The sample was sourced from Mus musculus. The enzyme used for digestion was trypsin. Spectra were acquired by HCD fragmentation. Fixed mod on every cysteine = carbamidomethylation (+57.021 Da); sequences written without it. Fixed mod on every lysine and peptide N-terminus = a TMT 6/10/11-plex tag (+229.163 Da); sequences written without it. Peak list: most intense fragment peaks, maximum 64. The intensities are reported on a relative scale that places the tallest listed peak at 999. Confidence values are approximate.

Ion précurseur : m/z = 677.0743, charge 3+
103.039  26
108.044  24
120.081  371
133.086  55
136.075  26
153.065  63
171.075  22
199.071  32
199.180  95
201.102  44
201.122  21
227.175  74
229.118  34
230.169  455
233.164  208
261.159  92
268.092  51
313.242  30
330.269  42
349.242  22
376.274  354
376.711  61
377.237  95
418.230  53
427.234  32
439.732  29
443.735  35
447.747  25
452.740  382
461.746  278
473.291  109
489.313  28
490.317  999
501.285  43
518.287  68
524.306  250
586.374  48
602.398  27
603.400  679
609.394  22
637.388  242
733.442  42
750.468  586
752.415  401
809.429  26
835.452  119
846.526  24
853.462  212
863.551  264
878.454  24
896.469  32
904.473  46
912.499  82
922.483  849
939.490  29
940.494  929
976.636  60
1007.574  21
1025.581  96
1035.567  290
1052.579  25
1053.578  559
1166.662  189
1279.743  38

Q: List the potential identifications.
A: FFIDTSIILFLNK
Confidence in the match: secure

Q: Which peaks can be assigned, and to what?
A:
ion	m/z
y2	490.32
b6	940.49
b6-H2O	922.48
y3	603.40
y4	750.47
b7	1053.58
whole tag	230.17
b4	752.42
immonium F	120.08
y1	376.27
b7-H2O	1035.57
y5	863.55
b2	524.31
b3	637.39
b5	853.46
int. FI-CO	233.16
b8	1166.66
b5-H2O	835.45
y2-NH3	473.29
a7	1025.58
int. II-CO	199.18
b1	377.24
int. FI	261.16
a6	912.50
int. II	227.18
y6	976.64
y3-NH3	586.37
y4-NH3	733.44
b9	1279.74
int. ID	229.12
y5-NH3	846.53
a3	609.39
a1	349.24
int. SI	201.12

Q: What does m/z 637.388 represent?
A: For m/z 637.388, the assignment is b3: the first 3 residues (FFI), charge 1+.

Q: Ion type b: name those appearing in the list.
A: b1, b2, b3, b4, b5, b6, b7, b8 and b9.

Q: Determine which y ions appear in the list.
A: y1, y2, y3, y4, y5 and y6.